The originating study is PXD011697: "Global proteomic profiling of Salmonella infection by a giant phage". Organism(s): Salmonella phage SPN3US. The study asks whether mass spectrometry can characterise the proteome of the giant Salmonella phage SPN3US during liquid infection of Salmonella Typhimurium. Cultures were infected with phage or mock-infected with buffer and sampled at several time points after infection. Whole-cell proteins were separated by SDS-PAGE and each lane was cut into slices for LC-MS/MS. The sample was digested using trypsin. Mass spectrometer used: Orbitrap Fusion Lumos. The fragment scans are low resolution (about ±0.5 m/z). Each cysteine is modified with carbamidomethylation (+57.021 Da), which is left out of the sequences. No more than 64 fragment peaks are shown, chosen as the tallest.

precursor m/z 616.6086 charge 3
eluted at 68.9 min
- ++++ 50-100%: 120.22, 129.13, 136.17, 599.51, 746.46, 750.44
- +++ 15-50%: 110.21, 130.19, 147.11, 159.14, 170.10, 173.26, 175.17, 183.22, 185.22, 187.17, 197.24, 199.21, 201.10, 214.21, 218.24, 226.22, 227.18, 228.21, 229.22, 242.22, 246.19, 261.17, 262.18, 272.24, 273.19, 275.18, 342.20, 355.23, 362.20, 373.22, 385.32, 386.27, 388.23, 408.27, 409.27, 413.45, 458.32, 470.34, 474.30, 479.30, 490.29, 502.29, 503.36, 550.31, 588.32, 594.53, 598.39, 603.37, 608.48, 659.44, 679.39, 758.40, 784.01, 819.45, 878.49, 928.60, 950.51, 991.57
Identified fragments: 129.13 [y1-H2O], 136.17 [immonium Y], 750.44 [y7], 120.22 [immonium F], 679.39 [y6], 550.31 [y5], 246.19 [b2], 147.11 [y1], 408.27 [y3], 261.17 [y2], 479.30 [y4], 950.51 [y9], 758.40 [y14^2+]
Top candidate: NMSADTDYSIAEAAFNK
Match confidence: 0.99
Other contenders: -
Elemental formula: C78H118N20O30S | Bonds covered: 10 of 16 | Precursor neutral mass: 1846.804 Da